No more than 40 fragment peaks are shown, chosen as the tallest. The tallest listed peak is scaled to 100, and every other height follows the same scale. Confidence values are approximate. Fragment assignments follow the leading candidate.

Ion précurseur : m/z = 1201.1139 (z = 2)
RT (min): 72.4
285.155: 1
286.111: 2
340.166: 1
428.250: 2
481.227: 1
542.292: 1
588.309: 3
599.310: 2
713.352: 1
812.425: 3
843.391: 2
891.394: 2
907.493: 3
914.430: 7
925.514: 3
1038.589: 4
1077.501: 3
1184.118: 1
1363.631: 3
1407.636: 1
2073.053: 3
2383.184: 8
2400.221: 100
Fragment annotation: no ion series assigned
Matches: no peptide assigned

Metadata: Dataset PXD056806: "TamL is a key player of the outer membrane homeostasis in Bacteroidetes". Derived from Flavobacterium johnsoniae. Conditions of this sample: medium: CYE medium. For digestion, trypsin was used. Instrument for these spectra: timsTOF Pro.